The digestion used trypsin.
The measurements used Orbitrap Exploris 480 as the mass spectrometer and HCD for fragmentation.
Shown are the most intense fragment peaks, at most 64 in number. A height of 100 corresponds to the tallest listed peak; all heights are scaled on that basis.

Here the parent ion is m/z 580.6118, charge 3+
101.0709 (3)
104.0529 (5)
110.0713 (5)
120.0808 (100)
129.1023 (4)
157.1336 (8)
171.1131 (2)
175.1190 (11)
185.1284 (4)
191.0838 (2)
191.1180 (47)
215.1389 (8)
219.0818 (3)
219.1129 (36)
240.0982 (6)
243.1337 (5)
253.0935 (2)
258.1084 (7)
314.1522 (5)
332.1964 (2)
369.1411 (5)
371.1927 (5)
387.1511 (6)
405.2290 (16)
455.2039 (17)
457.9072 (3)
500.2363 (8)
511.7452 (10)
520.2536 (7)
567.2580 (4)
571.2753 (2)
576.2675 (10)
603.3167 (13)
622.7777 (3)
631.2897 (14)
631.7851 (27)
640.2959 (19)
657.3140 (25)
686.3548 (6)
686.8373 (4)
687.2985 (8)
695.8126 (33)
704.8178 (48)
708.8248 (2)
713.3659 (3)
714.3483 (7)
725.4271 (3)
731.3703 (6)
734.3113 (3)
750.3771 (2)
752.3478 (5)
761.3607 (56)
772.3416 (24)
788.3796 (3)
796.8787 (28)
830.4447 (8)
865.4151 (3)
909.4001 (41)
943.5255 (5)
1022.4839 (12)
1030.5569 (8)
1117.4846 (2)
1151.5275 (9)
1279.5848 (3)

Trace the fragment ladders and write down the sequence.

Neutral mass 1738.814 Da (precursor m/z 580.6118, 3+).

y ions: C-terminus first, starting mass water plus a proton (19.018):
y1 175.1190: +156.1012 = R
y3 405.2290: +230.1100 = a gap that fits E + T, or M + V (order open)
y4 520.2536: +115.0246 = D
y5 657.3140: +137.0604 = H
y6 772.3416: +115.0276 = D
y7 909.4001: +137.0585 = H
y8 1022.4839: +113.0838 = L/I
y9 1151.5275: +129.0436 = E
y10 1279.5848: +128.0573 = Q
Interval from the last y ion to the full peptide (MH+): 460.24 = an open gap

Start at 1.007 (a proton) and follow the b series from the N-terminus:
b2 219.1129: +218.1056 = a gap that fits A + F (order open)
b3 332.1964: +113.0835 = L/I

Given the precursor mass, the b ion at 332.1964 and the y ion at 1279.5848 break bonds that are 129.05 apart: E

Reading, N- to C-terminus: [218.1056]LEQELHDHD[230.1100]R (unresolved stretches are given as masses). Leu and Ile weigh the same, so both are written L.

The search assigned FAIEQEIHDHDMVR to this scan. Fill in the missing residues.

218.1056 = FA (calculated 218.106)
230.1100 = MV (calculated 230.109)
The whole peptide comes to 1738.810 Da, against 1738.814 measured.

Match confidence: 99%
Interpreted peaks: 101.0709 -> Imm-Q, 104.0529 -> Imm-M, 110.0713 -> Imm-H, 120.0808 -> Imm-F, 157.1336 -> AI-CO internal, 175.1190 -> y1+, 185.1284 -> AI internal, 191.1180 -> a2+, 215.1389 -> IE-CO internal, 219.1129 -> b2+, 240.0982 -> EQ-H2O internal, 243.1337 -> IE internal, 253.0935 -> HD internal, 258.1084 -> EQ internal, 332.1964 -> b3+, 369.1411 -> EQE-H2O internal, 371.1927 -> IEQ internal, 387.1511 -> EQE internal, 405.2290 -> y3+, 455.2039 -> y7++, 500.2363 -> IEQE internal, 511.7452 -> y8++, 520.2536 -> y4+, 567.2580 -> y9-H2O++, 576.2675 -> y9++, 631.2897 -> y10-H2O++, 631.7851 -> y10-NH3++, 640.2959 -> y10++, 657.3140 -> y5+, 695.8126 -> y11-H2O++, 704.8178 -> y11++, 752.3478 -> y12-H2O++, 761.3607 -> y12++, 772.3416 -> y6+, 796.8787 -> y13++, 909.4001 -> y7+, 1022.4839 -> y8+, 1151.5275 -> y9+, 1279.5848 -> y10+
Another precursor seems to contribute: MSLVQPEMVK, 2+, precursor 581.31. Ions: 219.0818 -> b2+, 603.3167 -> y5+, 830.4447 -> y7+, 943.5255 -> y8+, 1030.5569 -> y9+